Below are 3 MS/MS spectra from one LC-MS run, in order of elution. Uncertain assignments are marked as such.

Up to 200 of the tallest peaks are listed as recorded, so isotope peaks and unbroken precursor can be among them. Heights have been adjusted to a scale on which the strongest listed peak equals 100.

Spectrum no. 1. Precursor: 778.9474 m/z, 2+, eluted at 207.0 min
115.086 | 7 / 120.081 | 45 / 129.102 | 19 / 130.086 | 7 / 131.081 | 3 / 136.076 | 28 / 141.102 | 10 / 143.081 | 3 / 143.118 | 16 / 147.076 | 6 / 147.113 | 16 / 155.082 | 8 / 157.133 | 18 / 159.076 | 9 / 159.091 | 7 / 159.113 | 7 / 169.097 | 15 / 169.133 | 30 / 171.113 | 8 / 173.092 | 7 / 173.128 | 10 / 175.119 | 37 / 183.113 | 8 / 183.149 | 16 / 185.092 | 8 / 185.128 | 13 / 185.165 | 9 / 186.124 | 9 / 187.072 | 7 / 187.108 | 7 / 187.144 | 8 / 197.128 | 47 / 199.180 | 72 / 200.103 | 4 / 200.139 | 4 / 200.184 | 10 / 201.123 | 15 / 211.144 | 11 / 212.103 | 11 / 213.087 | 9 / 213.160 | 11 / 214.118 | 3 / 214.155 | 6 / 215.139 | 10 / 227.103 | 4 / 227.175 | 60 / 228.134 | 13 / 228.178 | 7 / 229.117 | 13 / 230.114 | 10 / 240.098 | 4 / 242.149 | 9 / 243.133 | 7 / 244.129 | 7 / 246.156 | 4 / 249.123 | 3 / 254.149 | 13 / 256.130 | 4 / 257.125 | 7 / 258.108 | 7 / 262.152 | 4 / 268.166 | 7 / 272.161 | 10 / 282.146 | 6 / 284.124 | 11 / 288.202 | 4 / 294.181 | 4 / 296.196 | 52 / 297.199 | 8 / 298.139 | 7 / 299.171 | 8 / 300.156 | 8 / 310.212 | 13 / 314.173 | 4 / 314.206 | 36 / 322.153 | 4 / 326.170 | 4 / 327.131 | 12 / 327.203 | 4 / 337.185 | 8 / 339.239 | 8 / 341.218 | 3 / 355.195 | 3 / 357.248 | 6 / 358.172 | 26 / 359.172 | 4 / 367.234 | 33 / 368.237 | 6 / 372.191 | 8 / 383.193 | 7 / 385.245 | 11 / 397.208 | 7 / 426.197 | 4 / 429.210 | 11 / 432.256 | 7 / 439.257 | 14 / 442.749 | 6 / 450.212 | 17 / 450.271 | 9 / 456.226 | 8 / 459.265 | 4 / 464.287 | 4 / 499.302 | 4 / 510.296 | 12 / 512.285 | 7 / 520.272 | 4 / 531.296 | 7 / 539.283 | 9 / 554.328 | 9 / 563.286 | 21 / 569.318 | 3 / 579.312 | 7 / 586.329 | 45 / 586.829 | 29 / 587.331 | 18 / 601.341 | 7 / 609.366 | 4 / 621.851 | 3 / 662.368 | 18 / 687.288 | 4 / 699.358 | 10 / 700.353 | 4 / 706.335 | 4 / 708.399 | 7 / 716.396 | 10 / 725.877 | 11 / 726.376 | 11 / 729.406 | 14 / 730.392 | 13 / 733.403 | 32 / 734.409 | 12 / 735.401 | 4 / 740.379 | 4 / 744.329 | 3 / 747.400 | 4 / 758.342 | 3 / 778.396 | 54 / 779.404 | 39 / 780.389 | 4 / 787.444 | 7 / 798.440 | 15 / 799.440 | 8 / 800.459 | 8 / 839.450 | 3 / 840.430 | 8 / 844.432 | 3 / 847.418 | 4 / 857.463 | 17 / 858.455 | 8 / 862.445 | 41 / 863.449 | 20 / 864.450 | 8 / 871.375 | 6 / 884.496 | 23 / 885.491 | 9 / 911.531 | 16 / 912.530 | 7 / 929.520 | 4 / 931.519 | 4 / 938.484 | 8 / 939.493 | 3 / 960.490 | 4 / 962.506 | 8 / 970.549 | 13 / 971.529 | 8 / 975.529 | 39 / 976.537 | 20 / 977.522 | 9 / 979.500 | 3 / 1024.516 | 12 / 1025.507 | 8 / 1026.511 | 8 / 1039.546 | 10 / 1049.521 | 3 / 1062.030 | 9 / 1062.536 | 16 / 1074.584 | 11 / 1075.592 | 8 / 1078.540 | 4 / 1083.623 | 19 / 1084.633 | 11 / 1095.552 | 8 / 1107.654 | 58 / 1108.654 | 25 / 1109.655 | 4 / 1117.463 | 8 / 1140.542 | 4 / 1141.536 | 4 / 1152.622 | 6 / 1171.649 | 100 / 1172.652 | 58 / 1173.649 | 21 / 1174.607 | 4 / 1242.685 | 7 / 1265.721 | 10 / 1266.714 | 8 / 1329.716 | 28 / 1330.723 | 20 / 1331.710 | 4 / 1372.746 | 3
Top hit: LLSAPVIEAVIQM[+15.9949]R via the M+1 peak [99%]
Theoretical neutral mass: 1554.8803 Da; Share of listed intensity explained: 45%; Backbone bonds with an ion: 10 of 13
Ion assignments:
175.119: y1
199.180: a2
200.184: a2 isotope
227.175: b2
228.178: b2 isotope
254.149: int(LSA-H2O)
256.130: int(SAP)
268.166: int(APV)
272.161: int(LSA)
282.146: int(EAV-H2O)
296.196: b3-H2O
297.199: b3-H2O isotope
300.156: int(EAV)
310.212: int(PVI)
314.173: int(IEA)
314.206: b3
322.153: y2
341.218: int(VIQ)
355.195: int(SAPV)
357.248: a4
367.234: b4-H2O
368.237: b4-H2O isotope
385.245: b4
439.257: int(PVIE)
450.212: y3
464.287: b5-H2O
554.328: y10-CH4SO++
586.329: y10++
586.829: y10++ isotope
587.331: y10++ 2nd isotope
621.851: y11++
662.368: y5
733.403: y6
734.409: y6 isotope
844.432: y7-H2O
862.445: y7
863.449: y7 isotope
864.450: y7 2nd isotope
911.531: y8-CH4SO
912.530: y8-CH4SO isotope
975.529: y8
976.537: y8 isotope
1107.654: y10-CH4SO
1108.654: y10-CH4SO isotope
1109.655: y10-CH4SO 2nd isotope
1171.649: y10
1172.652: y10 isotope
1173.649: y10 2nd isotope
1242.685: y11
1265.721: y12-CH4SO
1266.714: y12-CH4SO isotope
1329.716: y12
1330.723: y12 isotope

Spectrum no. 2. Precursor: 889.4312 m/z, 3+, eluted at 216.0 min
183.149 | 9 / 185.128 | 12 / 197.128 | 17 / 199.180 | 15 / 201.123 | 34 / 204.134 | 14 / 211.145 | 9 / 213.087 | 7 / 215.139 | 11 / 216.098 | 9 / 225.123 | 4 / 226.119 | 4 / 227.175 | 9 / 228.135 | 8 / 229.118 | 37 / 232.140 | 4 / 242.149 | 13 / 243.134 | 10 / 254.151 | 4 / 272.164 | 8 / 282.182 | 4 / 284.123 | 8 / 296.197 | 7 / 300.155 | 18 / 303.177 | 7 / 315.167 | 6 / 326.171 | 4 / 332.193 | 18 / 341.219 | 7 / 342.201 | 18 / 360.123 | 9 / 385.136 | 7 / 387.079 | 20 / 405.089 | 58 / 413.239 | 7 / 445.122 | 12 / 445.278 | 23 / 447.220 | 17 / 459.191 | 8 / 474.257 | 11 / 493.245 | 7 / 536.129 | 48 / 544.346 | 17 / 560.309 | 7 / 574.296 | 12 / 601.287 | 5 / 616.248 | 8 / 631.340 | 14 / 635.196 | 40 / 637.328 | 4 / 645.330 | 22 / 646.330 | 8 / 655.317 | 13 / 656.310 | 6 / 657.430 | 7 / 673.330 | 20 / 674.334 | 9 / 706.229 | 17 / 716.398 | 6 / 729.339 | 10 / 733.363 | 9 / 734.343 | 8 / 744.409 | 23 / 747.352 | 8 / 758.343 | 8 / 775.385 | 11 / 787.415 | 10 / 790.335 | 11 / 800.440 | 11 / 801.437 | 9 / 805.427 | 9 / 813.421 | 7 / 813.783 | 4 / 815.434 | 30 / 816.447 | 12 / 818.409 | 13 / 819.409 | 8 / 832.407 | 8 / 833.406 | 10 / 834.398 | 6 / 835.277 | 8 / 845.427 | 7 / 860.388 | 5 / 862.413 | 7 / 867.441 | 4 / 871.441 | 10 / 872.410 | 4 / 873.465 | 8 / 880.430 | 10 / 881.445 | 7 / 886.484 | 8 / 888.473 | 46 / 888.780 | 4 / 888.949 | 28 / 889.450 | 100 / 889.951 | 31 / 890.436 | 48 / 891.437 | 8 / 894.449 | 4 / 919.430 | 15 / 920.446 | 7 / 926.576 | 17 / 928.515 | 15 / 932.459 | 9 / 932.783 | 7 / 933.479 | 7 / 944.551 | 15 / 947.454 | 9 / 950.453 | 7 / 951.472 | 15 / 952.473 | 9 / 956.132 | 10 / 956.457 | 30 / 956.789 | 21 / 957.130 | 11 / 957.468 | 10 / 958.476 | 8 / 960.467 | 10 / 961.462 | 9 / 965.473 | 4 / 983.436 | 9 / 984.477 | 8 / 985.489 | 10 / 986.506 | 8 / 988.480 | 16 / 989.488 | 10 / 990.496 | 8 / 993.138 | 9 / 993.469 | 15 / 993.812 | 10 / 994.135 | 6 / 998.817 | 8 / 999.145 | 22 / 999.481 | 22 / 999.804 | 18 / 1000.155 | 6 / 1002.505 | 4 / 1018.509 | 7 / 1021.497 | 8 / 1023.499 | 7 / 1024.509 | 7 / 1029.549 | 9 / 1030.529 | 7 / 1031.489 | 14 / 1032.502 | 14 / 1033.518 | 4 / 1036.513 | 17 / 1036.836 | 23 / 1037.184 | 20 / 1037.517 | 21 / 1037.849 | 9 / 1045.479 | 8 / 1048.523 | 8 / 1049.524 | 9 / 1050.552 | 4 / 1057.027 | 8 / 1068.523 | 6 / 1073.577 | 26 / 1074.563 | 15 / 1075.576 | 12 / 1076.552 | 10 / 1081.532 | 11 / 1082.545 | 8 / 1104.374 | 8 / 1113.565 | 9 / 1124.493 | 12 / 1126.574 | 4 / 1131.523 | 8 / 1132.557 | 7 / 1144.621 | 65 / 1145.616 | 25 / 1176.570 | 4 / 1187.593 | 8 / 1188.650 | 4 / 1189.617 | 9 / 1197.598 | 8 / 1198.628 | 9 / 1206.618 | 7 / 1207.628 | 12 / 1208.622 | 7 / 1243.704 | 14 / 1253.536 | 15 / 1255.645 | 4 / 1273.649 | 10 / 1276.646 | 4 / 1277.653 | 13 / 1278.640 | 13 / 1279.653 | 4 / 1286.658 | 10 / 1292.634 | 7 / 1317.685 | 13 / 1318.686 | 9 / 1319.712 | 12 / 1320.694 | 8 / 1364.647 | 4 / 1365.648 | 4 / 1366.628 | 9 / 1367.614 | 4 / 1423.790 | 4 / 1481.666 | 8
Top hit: DLADEM[+15.9949]VVVDTGSTDATIAVAEAAGAR via the M+2 peak [90%]
Theoretical neutral mass: 2663.2596 Da; Share of listed intensity explained: 12%; Backbone bonds with an ion: 11 of 26
Ion assignments:
201.123: a2
229.118: b2
272.164: a3
300.155: b3
303.177: y3
574.296: y6
645.330: y7
646.330: y7 isotope
744.409: y8
790.335: b7
815.434: y9
928.515: y10
960.467: a9
961.462: a9 isotope
988.480: b9
989.488: b9 isotope
990.496: b9 2nd isotope
1029.549: y11
1197.598: y13-H2O
1198.628: y13-NH3

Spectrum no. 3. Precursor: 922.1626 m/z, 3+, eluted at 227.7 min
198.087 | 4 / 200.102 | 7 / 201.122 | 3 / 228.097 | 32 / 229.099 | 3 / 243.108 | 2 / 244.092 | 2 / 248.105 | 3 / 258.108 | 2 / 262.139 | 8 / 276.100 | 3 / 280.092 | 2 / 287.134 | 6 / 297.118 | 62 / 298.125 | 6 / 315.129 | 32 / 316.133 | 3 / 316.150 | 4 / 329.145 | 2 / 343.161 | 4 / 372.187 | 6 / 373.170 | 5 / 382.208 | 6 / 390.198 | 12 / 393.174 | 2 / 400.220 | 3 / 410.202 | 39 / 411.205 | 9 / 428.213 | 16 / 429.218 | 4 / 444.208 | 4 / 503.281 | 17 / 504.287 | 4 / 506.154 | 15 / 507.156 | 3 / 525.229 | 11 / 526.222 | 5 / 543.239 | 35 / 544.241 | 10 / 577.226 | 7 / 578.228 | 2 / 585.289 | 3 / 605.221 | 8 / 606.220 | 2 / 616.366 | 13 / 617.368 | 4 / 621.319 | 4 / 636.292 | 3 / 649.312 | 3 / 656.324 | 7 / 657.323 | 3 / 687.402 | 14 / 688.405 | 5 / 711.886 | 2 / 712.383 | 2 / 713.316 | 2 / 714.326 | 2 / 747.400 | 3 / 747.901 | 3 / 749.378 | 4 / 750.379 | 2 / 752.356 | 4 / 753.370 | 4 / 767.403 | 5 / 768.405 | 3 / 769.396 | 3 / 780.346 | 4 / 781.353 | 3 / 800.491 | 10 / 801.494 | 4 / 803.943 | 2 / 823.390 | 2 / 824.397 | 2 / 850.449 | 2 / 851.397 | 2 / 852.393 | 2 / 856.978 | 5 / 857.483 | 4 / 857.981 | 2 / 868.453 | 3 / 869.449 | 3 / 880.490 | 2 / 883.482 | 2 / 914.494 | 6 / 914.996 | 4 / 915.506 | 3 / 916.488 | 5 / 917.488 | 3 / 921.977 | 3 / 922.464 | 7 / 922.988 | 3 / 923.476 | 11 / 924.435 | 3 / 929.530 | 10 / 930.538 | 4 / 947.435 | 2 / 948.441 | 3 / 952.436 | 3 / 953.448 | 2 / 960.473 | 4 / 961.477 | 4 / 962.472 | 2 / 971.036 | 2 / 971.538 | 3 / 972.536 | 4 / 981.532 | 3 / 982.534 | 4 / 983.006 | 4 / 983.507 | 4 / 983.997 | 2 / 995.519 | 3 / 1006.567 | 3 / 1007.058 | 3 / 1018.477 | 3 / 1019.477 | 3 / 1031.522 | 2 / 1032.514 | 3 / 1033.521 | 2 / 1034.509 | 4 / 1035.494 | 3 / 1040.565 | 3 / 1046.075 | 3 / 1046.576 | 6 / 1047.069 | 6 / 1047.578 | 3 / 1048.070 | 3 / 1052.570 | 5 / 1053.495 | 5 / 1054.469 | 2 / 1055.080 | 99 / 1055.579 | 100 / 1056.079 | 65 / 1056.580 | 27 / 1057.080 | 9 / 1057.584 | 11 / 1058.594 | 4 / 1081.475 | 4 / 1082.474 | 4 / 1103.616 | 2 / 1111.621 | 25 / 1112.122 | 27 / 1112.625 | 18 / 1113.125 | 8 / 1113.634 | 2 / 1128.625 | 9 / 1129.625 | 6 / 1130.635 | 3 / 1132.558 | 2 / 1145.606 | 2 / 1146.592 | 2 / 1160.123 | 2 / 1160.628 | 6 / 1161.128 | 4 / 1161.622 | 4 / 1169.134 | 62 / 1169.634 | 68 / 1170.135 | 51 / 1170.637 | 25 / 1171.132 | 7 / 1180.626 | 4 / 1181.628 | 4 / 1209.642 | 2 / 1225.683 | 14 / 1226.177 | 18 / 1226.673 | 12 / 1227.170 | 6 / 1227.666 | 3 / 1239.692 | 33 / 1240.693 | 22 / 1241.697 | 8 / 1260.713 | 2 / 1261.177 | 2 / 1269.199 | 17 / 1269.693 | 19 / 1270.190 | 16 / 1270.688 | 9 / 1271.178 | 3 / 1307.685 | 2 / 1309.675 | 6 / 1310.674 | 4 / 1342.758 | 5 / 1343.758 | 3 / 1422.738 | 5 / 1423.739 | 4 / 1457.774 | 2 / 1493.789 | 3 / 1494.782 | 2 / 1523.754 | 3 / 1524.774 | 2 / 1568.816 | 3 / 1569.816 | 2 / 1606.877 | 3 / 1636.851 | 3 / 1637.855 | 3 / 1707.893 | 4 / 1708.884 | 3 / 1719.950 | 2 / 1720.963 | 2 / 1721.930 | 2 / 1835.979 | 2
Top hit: not identified

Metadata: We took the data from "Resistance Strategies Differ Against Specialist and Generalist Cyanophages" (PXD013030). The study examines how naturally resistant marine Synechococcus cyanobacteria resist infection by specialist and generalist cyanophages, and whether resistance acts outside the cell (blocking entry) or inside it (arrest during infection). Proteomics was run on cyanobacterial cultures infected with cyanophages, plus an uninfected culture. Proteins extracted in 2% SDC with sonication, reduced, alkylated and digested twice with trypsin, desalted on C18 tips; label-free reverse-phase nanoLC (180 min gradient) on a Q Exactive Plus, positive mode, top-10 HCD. Recorded for this sample: organism: Synechococcus; treatment: uninfected. The digest was prepared with trypsin. Fragmented using HCD.